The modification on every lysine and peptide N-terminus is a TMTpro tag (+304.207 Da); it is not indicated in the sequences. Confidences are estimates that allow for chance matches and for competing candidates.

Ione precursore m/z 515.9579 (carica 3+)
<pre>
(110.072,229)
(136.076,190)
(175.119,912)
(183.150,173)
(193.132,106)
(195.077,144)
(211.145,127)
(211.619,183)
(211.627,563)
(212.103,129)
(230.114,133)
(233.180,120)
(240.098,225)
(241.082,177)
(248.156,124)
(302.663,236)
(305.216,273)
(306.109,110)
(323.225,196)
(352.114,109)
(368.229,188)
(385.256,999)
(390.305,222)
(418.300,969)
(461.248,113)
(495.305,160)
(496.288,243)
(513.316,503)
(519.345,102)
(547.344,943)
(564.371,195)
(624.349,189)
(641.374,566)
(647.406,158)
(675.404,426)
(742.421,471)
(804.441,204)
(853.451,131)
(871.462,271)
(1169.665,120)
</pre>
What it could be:
1. LEQETQQPLR (prob. 99%)
Theoretical neutral mass: 1544.8483 Da
Bond coverage: 8 of 9
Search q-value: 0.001
Precursor neutral mass: 1544.852 Da
Stretches of unproven order: P8-L9
Labelled peaks: y1+ (175.119), int(PL-CO) (183.150), y3++ (193.132), int(PL) (211.145), int(TQ-H2O) (212.103), int(TQ) (230.114), whole tag (305.216), y3-NH3+ (368.229), y3+ (385.256), a1+ (390.305), b1+ (418.300), y4-H2O+ (495.305), y4-NH3+ (496.288), y4+ (513.316), a2+ (519.345), b2+ (547.344), y5-NH3+ (624.349), y5+ (641.374), a3+ (647.406), b3+ (675.404), y6+ (742.421), b4+ (804.441), y7-H2O+ (853.451), y7+ (871.462)

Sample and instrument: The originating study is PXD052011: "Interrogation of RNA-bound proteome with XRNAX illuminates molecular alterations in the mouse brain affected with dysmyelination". This sample is of Mus musculus origin. The sample: material: whole brain. The digesting enzyme was trypsin. Spectra from Q Exactive HF-X, fragmentation method HCD.